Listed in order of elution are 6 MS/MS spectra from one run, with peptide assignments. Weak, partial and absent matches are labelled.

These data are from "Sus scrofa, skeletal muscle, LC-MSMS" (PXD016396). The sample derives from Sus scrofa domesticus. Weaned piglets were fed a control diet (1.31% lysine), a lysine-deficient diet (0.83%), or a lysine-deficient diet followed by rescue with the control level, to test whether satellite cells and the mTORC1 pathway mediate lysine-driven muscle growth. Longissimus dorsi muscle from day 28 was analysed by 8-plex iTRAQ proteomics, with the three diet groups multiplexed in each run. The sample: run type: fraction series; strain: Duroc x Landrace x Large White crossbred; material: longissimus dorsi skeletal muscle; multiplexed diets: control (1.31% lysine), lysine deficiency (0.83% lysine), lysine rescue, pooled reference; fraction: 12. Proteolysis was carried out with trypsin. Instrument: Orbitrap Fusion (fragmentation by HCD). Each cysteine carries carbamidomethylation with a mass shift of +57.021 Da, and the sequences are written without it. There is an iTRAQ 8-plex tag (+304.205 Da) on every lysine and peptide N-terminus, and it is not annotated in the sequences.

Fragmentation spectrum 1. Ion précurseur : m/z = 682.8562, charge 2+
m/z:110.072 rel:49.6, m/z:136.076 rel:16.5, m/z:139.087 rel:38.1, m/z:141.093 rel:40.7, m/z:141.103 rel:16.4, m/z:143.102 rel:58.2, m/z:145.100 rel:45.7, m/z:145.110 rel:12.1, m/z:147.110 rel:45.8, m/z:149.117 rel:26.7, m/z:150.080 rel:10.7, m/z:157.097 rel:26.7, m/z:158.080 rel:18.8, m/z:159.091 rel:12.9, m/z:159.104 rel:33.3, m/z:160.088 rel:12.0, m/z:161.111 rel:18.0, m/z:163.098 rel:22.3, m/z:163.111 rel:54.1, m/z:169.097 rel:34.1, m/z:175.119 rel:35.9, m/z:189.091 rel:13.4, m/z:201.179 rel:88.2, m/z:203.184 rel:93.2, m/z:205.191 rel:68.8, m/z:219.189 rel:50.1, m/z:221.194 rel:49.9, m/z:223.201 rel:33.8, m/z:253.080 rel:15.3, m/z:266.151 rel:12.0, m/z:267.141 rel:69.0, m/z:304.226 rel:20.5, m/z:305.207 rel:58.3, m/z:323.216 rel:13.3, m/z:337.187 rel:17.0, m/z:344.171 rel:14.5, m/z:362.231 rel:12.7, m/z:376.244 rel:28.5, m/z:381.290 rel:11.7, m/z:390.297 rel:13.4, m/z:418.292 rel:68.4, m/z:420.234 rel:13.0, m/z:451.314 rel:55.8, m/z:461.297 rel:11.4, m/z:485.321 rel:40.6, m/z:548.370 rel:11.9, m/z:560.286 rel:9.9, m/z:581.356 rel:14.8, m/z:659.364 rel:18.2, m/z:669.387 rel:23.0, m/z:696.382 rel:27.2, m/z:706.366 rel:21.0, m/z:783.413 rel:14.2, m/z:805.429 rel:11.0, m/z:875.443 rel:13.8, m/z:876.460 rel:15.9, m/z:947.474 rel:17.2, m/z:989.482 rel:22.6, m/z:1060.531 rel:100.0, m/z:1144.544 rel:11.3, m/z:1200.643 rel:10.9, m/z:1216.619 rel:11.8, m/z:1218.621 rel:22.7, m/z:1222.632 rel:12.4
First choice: ANSEVAQWR (90%)
Ions assigned: 175.119 (y1), 376.244 (b1), 989.482 (y8), 706.366 (b4), 659.364 (y5), 876.460 (b6), 344.171 (y2-NH3), 875.443 (y7), 159.091 (W immonium), 805.429 (b5), 560.286 (y4)

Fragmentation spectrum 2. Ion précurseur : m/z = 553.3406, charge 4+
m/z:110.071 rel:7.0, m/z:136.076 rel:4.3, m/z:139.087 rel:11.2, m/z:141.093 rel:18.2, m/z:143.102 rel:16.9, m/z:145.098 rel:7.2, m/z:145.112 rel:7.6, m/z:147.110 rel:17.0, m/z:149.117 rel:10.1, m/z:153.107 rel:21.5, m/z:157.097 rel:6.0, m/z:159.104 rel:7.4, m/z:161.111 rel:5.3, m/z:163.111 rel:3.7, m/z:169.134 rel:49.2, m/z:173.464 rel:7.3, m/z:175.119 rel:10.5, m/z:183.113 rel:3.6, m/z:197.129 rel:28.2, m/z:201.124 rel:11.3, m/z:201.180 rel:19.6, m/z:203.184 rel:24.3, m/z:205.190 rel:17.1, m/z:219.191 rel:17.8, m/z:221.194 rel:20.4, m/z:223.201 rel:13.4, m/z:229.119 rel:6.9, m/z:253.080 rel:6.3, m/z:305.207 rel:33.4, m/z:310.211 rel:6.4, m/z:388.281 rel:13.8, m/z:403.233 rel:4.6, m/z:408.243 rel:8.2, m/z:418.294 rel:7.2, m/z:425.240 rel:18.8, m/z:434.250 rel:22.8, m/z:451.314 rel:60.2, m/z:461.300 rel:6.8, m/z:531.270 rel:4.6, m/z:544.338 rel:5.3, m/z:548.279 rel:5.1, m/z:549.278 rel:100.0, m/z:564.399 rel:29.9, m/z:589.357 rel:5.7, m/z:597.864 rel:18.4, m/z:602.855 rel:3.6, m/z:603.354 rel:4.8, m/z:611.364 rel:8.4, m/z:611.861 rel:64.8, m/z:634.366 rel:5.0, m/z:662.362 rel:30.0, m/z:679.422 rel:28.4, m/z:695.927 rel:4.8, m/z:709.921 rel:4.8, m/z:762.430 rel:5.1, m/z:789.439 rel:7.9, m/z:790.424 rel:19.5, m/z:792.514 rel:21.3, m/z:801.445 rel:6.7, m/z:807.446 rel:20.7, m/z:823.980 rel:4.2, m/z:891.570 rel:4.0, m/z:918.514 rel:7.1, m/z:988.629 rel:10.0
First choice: EDLQKPVLDLK (99%)
Ions assigned: 549.278 (b2), 611.861 (b5++), 451.314 (y1), 169.134 (internal PV-CO), 305.207 (whole tag), 662.362 (b3), 564.399 (y2), 679.422 (y3), 197.129 (internal PV), 434.250 (b1), 792.514 (y4), 790.424 (b4), 988.629 (y6), 310.211 (internal PVL), 634.366 (a3), 603.354 (b5-NH3++), 709.921 (b7++), 531.270 (b2-H2O), 823.980 (b9++), 891.570 (y5), 602.855 (b5-H2O++)

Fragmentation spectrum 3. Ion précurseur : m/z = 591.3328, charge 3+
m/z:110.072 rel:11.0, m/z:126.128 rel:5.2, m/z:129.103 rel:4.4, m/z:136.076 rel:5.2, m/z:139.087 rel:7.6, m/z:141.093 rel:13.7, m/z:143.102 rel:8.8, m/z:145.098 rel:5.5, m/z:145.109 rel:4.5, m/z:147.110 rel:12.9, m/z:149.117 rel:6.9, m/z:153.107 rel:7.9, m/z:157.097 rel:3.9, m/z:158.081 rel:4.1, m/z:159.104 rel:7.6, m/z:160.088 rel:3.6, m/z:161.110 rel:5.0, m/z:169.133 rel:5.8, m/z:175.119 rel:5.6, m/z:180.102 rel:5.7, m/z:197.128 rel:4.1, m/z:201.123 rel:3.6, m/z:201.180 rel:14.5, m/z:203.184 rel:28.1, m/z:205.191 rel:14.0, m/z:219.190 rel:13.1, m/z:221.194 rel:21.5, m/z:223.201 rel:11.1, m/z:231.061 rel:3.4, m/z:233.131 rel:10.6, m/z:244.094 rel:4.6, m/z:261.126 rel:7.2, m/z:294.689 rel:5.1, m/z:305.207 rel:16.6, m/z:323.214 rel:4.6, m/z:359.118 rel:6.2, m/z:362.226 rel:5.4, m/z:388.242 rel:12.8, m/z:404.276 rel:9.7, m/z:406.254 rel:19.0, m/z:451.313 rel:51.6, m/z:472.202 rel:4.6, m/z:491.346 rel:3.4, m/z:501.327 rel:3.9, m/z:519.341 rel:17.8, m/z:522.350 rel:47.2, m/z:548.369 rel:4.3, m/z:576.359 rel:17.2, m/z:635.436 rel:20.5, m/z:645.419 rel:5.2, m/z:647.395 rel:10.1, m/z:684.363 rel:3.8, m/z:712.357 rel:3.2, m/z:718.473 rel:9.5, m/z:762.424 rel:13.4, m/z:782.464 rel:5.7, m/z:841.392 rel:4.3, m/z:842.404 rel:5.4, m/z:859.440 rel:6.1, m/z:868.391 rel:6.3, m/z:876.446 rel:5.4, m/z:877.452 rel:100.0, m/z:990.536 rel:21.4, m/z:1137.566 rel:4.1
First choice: TLGADDIM[+15.9949]LAK (90%)
Ions assigned: 877.452 (b6), 451.313 (y1), 522.350 (y2), 990.536 (b7), 635.436 (y3), 406.254 (b1), 519.341 (b2), 576.359 (b3), 305.207 (whole tag), 762.424 (b5), 233.131 (internal IM[+15.9949]-CO), 647.395 (b4), 718.473 (y4-CH4SO), 261.126 (internal IM[+15.9949]), 359.118 (internal GADD), 859.440 (b6-H2O), 782.464 (y4), 548.369 (a3), 1137.566 (b8), 501.327 (b2-H2O), 231.061 (internal DD), 491.346 (a2)

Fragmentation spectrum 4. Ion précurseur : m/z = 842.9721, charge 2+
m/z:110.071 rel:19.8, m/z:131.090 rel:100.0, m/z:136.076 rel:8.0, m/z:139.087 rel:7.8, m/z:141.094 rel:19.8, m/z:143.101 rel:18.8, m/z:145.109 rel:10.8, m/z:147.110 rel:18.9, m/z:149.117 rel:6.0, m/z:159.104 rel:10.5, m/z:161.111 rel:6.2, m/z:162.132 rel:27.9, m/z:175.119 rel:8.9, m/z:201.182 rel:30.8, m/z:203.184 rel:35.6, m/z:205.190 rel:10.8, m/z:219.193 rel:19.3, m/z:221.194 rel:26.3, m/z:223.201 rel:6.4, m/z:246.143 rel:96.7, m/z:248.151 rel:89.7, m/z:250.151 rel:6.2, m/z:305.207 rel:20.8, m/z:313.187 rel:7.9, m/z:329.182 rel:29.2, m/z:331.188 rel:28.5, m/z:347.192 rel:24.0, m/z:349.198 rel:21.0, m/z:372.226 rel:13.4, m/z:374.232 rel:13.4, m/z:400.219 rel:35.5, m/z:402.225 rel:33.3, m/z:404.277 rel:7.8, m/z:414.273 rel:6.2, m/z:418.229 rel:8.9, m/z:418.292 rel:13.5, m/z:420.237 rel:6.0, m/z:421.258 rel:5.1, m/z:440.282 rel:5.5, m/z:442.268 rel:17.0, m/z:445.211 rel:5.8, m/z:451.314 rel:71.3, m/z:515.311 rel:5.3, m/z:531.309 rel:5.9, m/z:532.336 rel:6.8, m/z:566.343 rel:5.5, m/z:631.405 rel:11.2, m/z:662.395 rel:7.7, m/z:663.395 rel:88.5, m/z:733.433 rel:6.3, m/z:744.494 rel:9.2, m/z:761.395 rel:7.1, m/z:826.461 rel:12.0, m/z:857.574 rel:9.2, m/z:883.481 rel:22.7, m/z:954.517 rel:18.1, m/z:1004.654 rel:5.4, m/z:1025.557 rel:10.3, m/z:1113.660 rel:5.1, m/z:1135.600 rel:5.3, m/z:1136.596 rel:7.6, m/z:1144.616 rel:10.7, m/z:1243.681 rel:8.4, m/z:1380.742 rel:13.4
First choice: HVGMAVAGLLADAR (60%); or VAGQACTLEK (10%)
The fragments do not clearly separate these candidates.
Ions assigned, assuming the first: 349.198 (y7-H2O++), 110.071 (H immonium), 442.268 (b1), 1144.616 (y12), 175.119 (y1), 1243.681 (y13), 414.273 (a1)

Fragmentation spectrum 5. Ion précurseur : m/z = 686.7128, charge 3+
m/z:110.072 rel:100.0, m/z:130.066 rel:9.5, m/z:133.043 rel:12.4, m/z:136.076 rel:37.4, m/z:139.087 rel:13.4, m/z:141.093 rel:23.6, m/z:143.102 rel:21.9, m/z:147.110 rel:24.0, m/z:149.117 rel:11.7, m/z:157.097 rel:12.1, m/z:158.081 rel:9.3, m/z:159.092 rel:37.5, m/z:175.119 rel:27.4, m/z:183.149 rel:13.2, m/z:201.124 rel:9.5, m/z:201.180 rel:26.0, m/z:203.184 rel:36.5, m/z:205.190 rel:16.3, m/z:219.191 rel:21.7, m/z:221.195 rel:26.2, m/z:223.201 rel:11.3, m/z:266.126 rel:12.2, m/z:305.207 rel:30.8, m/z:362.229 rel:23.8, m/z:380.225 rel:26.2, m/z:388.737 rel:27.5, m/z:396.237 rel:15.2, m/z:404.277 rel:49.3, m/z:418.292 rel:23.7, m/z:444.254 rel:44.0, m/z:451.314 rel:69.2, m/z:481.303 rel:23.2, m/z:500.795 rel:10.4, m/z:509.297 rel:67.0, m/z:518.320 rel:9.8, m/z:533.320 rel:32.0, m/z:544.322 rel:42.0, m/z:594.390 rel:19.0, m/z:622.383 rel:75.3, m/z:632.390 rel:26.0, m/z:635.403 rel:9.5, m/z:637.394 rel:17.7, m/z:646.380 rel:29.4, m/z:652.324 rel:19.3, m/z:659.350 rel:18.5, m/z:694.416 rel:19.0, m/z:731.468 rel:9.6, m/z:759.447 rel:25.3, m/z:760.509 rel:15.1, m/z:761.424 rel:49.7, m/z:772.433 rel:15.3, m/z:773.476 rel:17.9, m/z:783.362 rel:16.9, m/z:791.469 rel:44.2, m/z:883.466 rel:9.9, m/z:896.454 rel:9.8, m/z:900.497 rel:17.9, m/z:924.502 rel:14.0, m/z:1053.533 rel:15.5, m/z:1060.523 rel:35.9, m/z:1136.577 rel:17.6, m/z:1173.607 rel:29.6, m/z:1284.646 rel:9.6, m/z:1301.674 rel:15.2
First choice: VEVEYETLPGWK (99%)
Ions assigned: 451.314 (y1), 761.424 (b4), 404.277 (b1), 791.469 (y4), 159.092 (W immonium), 136.076 (Y immonium), 533.320 (b2), 632.390 (b3), 694.416 (y3), 637.394 (y2), 1136.577 (b7-H2O), 1053.533 (b6), 396.237 (y4++), 924.502 (b5)

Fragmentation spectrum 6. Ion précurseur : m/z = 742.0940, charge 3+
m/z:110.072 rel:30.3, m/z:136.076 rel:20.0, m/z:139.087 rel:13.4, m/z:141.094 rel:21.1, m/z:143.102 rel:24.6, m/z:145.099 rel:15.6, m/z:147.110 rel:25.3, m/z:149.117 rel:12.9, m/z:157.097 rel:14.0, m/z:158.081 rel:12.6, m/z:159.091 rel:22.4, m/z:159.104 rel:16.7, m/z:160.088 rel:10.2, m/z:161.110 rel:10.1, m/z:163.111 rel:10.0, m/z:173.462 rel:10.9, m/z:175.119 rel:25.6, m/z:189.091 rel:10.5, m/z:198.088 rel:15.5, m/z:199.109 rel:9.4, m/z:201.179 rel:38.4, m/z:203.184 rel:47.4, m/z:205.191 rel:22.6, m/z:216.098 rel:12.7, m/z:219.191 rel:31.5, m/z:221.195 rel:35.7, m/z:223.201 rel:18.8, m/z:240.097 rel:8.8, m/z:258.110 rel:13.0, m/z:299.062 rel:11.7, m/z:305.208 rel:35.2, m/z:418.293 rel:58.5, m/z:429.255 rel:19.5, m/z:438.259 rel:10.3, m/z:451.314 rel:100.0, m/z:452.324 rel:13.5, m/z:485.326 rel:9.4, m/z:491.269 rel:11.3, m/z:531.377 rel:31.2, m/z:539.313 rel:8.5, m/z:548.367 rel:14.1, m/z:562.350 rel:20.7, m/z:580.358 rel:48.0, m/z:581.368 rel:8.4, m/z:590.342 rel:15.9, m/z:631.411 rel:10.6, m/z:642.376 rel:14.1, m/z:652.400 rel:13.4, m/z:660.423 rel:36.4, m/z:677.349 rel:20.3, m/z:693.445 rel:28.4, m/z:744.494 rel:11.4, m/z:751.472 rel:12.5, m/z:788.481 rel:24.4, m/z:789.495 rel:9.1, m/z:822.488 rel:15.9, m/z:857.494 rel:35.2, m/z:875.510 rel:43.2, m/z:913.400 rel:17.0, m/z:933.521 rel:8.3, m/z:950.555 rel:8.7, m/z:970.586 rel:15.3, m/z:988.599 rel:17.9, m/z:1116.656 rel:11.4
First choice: LLEQSIQSAQEIEK (99%)
Ions assigned: 451.314 (y1), 418.293 (b1), 580.358 (y2), 875.510 (b5), 660.423 (b3), 857.494 (b5-H2O), 531.377 (b2), 693.445 (y3), 788.481 (b4), 562.350 (y2-H2O), 988.599 (b6), 822.488 (y4), 970.586 (b6-H2O), 1116.656 (b7), 950.555 (y5), 933.521 (y5-NH3)